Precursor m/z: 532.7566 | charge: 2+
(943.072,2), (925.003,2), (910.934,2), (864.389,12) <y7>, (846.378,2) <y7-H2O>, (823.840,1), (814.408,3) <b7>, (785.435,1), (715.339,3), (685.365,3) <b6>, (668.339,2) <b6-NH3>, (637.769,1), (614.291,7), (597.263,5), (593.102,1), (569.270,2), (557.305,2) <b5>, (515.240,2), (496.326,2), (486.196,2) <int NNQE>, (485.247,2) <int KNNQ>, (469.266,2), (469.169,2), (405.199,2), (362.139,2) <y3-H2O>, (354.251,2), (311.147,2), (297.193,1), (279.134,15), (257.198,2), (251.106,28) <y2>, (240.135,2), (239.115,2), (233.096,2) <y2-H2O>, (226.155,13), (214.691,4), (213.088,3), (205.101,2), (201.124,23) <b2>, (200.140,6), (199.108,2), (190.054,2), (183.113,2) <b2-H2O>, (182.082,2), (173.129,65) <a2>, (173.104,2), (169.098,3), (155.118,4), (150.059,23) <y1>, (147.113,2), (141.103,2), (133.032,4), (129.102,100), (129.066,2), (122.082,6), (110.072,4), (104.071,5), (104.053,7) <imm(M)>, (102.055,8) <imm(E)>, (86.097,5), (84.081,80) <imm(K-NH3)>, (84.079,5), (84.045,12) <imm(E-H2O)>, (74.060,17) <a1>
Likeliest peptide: TVKNNQETM
ID confidence: secure, 99%
Not ruled out: nothing close
Calculated mass: 1063.4968 Da; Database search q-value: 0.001; Protein's organism: Homo sapiens

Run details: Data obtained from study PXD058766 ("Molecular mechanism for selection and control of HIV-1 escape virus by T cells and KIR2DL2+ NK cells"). Species listed for the study: Homo sapiens and Human immunodeficiency virus 1. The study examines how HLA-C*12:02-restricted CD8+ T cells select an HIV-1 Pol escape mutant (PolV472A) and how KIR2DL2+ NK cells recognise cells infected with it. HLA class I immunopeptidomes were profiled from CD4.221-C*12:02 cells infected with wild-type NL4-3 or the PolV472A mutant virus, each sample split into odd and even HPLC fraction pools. Take into account that no protease digestion was applied to these peptides. MS used: Q Exactive HF.